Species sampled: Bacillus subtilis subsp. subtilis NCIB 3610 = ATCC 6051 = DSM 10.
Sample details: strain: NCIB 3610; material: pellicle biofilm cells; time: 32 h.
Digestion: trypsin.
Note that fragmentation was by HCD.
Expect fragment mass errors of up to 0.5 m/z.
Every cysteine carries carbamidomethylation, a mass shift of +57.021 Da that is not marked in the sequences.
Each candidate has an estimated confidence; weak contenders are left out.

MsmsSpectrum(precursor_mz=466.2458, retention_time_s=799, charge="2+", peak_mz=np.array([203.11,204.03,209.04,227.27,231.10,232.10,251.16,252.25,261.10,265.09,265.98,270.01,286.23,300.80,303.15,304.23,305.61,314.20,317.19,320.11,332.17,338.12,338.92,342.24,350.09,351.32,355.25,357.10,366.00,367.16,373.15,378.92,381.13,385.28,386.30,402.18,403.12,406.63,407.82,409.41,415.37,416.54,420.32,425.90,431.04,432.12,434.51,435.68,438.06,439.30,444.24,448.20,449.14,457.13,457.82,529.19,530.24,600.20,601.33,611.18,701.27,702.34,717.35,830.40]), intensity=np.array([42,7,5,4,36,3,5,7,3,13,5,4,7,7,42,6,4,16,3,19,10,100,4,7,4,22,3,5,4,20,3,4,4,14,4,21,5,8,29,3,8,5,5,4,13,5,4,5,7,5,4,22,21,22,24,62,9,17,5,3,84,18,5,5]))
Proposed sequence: TETAPEKR
Probability: 99%
PTMs: none | Calculated monoisotopic mass: 930.4771 Da | Error: -0.0 ppm | Bonds covered: 5 of 7 | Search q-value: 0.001 | Protein: Tyrosine--tRNA ligase 1 (tyrS1, P22326) | Taxon: Bacillus subtilis | Precursor neutral mass: 930.477 Da | Stretches of unproven order: P5-E6, K7-R8
Marked peaks: [(203.11, "a2+"), (231.10, "b2+"), (265.09, "y4++"), (303.15, "y2+"), (314.20, "b3-H2O+"), (332.17, "b3+"), (351.32, "y6++"), (457.13, "precursor-H2O++"), (529.19, "y4+"), (530.24, "y4+ 13C"), (600.20, "y5+"), (601.33, "y5+ 13C"), (611.18, "b6-H2O+"), (701.27, "y6+"), (702.34, "y6+ 13C"), (830.40, "y7+")]